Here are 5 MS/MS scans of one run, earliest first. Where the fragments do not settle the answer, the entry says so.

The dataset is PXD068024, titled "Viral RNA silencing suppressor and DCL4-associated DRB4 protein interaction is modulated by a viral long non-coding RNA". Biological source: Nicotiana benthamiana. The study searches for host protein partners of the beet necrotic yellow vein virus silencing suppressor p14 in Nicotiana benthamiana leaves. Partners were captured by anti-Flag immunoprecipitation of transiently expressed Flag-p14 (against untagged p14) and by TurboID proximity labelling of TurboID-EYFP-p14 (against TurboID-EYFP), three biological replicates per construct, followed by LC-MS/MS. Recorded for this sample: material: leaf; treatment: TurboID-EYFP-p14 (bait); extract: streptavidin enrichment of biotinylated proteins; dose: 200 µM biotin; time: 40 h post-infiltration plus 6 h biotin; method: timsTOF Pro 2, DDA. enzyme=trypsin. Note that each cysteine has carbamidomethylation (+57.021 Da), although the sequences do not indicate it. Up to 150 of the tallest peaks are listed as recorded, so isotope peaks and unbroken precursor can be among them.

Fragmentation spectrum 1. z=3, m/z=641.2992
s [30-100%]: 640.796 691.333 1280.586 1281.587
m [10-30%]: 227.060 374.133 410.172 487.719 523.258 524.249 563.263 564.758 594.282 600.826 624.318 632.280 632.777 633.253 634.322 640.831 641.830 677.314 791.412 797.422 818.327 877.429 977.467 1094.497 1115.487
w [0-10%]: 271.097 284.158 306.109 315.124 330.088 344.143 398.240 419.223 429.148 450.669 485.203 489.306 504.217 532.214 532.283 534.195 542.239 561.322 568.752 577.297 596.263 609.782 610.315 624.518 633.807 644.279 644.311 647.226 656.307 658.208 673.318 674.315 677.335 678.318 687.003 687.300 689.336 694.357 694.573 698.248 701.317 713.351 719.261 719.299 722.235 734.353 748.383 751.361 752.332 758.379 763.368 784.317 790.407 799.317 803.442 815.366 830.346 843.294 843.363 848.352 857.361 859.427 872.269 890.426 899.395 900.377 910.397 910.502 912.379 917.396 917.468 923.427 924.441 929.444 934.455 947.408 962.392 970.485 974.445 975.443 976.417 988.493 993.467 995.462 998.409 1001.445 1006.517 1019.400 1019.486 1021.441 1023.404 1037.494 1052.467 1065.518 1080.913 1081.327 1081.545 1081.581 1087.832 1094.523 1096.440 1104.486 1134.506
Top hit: MVGESNEAVGASVGGGTSGQK
Conf.: 90%
Alternative assignments: none close
What each peak is: 419.22 y4, 577.30 y6 +GT, 634.32 y7 +G, 691.33 y8 +G, 790.41 y9 +V, 877.43 y10 +S, 504.22 b5, 818.33 b8 +NEA, 917.40 b9 +V, 673.32 y8-H2O, 859.43 y10-H2O, 644.31 y15-NH3²⁺, 701.32 y16-NH3²⁺, 899.40 b9-H2O, 900.38 b9-NH3, 1115.49 b12-NH3

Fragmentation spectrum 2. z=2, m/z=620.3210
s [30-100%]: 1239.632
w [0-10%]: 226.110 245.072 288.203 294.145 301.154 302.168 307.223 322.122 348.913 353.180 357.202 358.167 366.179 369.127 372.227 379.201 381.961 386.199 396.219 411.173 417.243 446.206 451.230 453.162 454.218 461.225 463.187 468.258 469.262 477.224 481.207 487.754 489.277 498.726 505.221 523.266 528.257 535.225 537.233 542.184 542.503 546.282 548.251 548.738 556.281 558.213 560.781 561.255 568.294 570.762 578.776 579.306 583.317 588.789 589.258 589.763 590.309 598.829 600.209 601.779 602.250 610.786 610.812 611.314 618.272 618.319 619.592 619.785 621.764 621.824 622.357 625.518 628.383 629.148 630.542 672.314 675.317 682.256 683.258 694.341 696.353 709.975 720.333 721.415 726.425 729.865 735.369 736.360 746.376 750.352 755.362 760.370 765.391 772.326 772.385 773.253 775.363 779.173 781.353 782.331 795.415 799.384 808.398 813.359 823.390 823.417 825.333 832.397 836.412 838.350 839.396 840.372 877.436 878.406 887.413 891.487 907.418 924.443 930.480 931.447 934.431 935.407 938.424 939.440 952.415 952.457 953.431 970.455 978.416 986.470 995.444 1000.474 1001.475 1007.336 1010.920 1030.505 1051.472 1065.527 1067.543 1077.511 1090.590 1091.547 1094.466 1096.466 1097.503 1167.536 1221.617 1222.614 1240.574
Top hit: RPVDPEEELR
Conf.: 60%
Alternative assignments: none close
What each peak is: 288.20 y2 +LR, 417.24 y3 +E, 546.28 y4 +E, 772.39 y6 +PE, 887.41 y7 +D, 986.47 y8 +V, 468.26 b4, 694.34 b6 +PE, 823.39 b7 +E, 1065.53 b9 +EL, 755.36 y6-NH3, 451.23 b4-NH3, 934.43 b8-H2O, 935.41 b8-NH3, 611.31 prec-H2O²⁺, 1239.63 prec

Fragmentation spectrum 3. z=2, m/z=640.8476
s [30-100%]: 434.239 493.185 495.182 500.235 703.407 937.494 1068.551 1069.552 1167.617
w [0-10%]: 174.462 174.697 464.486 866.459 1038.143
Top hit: LMVAYEELKGK
Conf.: 90%
Alternative assignments: none close
What each peak is: 703.41 y6, 866.46 y7 +Y, 937.49 y8 +A, 1167.62 y10 +MV

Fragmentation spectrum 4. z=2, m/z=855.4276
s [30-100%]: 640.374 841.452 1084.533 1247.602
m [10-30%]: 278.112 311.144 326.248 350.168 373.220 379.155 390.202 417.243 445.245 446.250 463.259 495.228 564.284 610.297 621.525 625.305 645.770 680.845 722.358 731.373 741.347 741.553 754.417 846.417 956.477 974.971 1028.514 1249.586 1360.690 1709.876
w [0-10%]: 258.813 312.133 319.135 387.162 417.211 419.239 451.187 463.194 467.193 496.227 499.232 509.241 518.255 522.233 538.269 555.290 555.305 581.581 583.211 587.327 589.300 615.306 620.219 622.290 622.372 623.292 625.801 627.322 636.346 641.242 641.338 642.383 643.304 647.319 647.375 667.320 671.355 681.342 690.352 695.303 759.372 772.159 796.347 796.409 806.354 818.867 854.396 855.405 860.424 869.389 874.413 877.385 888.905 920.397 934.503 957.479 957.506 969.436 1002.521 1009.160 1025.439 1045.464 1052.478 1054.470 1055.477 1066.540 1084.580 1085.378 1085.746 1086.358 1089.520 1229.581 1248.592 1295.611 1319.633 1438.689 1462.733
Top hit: TFTIYGADSNPGLTPR
Conf.: 99%
Alternative assignments: none close
What each peak is: 373.22 y3 +TPR, 640.37 y6 +PGL, 754.42 y7 +N, 841.45 y8 +S, 956.48 y9 +D, 1084.53 y11 +GA, 1247.60 y12 +Y, 1360.69 y13 +I, 680.85 y13²⁺, 731.37 y14²⁺ +T, 350.17 b3 +TFT, 463.26 b4 +I, 869.39 b8, 1438.69 b14, 622.37 y6-H2O, 1066.54 y11-H2O, 1229.58 y12-H2O, 615.31 y12-H2O²⁺, 722.36 y14-H2O²⁺, 445.25 b4-H2O, 1052.48 b10-H2O, 1319.63 b13-H2O, 846.42 prec-H2O²⁺, 681.34 y13²⁺ isotope, 957.48 y9 isotope

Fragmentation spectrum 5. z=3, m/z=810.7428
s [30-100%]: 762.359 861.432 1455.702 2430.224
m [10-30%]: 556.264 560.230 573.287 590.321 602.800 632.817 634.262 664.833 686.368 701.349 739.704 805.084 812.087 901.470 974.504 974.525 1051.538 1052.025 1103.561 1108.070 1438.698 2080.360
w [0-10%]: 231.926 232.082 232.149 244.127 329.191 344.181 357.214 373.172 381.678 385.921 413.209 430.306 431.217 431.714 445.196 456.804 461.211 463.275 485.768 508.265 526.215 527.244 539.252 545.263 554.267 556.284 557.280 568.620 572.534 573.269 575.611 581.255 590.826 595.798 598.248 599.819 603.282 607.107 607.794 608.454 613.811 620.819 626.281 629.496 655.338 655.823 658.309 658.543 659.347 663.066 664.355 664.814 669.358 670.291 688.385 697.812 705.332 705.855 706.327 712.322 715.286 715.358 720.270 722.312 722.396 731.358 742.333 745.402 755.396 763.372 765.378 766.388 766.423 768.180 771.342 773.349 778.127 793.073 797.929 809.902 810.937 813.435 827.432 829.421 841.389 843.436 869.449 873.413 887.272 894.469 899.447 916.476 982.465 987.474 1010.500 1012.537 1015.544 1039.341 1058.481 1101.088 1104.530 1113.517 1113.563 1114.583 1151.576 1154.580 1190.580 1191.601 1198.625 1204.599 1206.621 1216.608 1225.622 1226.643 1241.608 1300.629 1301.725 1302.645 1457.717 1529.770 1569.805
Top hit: SQLSEDKIPDLTEIVGDEDKAK
Conf.: 99%
Alternative assignments: none close
What each peak is: 590.32 y5, 705.33 y6 +D, 762.36 y7 +G, 381.68 y7²⁺, 861.43 y8 +V, 431.22 y8²⁺, 974.53 y9 +I, 1103.56 y10 +E, 1204.60 y11 +T, 602.80 y11²⁺, 659.35 y12²⁺ +L, 1529.77 y14 +PD, 765.38 y14²⁺, 1051.54 y19²⁺, 1108.07 y20²⁺ +L, 545.26 b5, 901.47 b8 +DKI, 1113.56 b10 +PD, 557.28 b10²⁺, 1226.64 b11 +L, 613.81 b11²⁺, 1569.81 b14 +TEI, 573.29 y5-NH3, 373.17 y7-NH3²⁺, 843.44 y8-H2O, 527.24 b5-H2O, 771.34 b7-NH3, 655.34 b12-H2O²⁺, 655.82 b12-NH3²⁺, 1438.70 b13-H2O, 1198.63 a11, 805.08 prec-NH3³⁺, 2430.22 prec, 344.18 int. LTE, 357.21 int. DKI, 445.20 int. LSED, 556.26 int. PDLTE